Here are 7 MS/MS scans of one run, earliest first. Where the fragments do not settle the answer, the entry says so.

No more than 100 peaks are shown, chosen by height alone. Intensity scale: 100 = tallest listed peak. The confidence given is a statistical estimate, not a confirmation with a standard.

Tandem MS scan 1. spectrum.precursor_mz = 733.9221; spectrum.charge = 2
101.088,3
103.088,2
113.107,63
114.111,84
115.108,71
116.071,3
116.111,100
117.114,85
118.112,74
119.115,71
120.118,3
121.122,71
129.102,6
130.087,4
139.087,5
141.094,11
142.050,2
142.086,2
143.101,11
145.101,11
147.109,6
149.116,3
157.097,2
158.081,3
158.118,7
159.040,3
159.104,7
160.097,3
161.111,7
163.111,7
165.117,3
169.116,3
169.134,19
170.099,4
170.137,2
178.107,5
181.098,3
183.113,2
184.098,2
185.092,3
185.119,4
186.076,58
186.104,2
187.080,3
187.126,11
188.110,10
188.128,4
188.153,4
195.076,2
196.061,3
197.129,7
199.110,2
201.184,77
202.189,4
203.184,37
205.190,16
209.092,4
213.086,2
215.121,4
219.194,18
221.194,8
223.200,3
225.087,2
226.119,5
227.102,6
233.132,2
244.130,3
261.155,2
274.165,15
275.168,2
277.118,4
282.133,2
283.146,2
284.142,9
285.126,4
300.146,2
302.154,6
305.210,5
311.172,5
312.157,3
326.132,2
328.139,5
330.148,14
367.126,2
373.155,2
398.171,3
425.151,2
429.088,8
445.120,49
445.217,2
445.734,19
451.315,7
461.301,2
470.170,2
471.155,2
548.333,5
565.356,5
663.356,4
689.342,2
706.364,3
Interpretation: no peptide assigned

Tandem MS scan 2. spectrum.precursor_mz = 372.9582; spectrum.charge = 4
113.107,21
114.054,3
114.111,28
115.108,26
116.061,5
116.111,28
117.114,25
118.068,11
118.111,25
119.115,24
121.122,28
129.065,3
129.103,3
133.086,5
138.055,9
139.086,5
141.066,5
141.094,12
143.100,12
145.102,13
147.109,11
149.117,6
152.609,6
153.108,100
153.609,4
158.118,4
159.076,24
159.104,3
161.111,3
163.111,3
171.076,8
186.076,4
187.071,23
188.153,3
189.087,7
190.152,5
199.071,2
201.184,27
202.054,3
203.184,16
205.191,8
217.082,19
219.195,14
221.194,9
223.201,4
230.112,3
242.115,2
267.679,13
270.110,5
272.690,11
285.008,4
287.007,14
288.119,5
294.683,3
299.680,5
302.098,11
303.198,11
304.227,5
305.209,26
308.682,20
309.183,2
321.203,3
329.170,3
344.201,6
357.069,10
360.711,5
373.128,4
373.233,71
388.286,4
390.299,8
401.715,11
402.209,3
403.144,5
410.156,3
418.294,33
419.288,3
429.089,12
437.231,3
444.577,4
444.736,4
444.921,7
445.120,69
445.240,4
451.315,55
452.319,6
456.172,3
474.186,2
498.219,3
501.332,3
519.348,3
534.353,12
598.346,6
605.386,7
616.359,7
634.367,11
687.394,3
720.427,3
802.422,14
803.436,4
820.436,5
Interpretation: none found

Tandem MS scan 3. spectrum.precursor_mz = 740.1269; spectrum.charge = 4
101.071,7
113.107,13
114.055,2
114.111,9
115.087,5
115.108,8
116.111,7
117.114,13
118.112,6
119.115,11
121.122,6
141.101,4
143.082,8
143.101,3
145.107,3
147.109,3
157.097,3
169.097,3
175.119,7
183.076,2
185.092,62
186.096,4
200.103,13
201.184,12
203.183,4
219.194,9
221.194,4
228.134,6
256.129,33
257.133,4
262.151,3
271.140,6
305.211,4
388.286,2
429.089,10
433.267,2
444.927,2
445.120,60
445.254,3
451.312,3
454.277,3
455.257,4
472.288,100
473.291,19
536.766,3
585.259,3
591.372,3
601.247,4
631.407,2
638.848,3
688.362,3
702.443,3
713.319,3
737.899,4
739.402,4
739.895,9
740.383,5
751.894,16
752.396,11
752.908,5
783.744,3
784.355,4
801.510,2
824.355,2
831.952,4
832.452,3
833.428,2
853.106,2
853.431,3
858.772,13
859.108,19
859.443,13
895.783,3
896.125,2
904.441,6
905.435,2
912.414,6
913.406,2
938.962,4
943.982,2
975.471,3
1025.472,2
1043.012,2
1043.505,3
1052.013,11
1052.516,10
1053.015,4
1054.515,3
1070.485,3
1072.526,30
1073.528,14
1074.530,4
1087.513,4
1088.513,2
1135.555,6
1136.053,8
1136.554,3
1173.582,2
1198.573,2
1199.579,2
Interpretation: (+42.01)-AAAQPESRDGAAQSAK(+304.21)PASETDPLSR
Posterior probability: 99%
Intensity explained: 63%
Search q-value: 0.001
Fragment assignments:
175.119 → y1+
262.151 → y2+
472.288 → y4+
688.362 → y6+
904.441 → y8+
975.471 → y9+
1072.526 → y10+
536.766 → y10++
831.952 → y13++
858.772 → y22+++
185.092 → b2+
256.129 → b3+
1025.472 → b10+
454.277 → y4-H2O+
455.257 → y4-NH3+
1054.515 → y10-H2O+
157.097 → a2+
228.134 → a3+
115.087 → int(AA-CO)
141.101 → int(PA-CO)
143.082 → int(AA)
169.097 → int(PA)
200.103 → int(AQ)
271.140 → int(AAQ)
585.259 → int(PESRD)
591.372 → int(SAK(+304.21))
601.247 → int(PASETD)
101.071 → Imm-Q
305.211 → whole tag
113.107 → tag reporter
114.111 → tag reporter
115.108 → tag reporter
116.111 → tag reporter
117.114 → tag reporter
118.112 → tag reporter
119.115 → tag reporter
121.122 → tag reporter
186.096 → b2+ isotope
257.133 → b3+ isotope
473.291 → y4+ isotope
832.452 → y13++ isotope
859.108 → y22+++ isotope
859.443 → y22+++ 2nd isotope
905.435 → y8+ isotope
1073.528 → y10+ isotope
1074.530 → y10+ 2nd isotope

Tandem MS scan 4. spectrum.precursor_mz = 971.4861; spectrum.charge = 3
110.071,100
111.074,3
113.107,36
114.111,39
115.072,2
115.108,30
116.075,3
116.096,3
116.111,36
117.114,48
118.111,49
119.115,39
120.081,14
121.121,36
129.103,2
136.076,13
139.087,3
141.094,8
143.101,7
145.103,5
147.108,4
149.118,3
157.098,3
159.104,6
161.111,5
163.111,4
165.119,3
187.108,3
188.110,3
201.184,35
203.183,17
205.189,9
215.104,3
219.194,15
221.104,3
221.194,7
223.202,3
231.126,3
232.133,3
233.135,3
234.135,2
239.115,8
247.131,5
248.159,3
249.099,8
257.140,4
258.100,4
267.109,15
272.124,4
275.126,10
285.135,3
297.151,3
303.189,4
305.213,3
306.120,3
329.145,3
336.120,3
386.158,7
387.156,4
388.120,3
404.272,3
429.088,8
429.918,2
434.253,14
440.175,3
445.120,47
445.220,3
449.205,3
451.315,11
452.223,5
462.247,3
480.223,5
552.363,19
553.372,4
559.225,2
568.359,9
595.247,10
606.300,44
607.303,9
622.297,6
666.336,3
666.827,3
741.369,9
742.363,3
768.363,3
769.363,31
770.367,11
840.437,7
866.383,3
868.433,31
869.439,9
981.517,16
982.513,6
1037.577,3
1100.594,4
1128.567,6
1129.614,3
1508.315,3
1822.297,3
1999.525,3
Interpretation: unknown

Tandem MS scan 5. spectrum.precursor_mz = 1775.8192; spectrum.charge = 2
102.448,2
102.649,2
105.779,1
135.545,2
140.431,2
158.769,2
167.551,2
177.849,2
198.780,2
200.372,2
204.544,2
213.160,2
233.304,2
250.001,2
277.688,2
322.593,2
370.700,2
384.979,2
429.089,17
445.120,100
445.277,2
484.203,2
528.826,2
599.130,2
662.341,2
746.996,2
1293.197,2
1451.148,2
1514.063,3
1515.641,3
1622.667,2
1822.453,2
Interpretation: none found

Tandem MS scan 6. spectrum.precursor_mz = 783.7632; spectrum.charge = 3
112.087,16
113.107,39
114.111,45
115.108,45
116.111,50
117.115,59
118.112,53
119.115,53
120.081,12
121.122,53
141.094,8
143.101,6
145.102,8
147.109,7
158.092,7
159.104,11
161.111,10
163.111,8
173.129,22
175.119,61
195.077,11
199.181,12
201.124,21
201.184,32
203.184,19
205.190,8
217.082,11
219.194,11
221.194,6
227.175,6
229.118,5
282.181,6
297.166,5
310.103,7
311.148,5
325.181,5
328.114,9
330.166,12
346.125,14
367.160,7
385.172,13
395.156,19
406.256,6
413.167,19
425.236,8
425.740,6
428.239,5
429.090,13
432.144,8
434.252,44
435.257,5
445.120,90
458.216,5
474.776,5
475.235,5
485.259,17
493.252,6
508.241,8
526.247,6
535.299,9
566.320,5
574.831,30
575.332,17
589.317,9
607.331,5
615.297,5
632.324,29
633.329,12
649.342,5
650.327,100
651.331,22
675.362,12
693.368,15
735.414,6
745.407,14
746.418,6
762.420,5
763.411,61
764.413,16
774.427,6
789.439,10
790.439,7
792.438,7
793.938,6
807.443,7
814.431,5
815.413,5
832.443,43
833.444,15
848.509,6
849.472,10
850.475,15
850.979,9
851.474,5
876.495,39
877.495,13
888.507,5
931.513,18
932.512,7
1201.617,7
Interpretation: unknown

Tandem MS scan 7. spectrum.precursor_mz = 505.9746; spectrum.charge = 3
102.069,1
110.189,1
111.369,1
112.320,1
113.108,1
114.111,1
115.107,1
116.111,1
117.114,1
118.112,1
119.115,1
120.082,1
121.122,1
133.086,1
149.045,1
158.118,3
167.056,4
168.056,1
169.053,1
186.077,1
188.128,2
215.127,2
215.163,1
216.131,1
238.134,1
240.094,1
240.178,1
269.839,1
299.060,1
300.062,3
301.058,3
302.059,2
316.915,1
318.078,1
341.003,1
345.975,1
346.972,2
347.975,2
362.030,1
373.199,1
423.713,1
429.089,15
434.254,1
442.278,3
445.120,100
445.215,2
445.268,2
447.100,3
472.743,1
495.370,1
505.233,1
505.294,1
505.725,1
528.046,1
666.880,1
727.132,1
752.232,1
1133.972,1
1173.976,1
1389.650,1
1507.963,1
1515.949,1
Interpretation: no confident match

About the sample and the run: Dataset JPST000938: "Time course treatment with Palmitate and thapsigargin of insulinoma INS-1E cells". Sample from Rattus rattus. Sample conditions: material: INS-1E insulinoma cells; strain: INS-1E. The digest was prepared with trypsin. Instrument: LTQ Orbitrap Velos; fragmentation: HCD.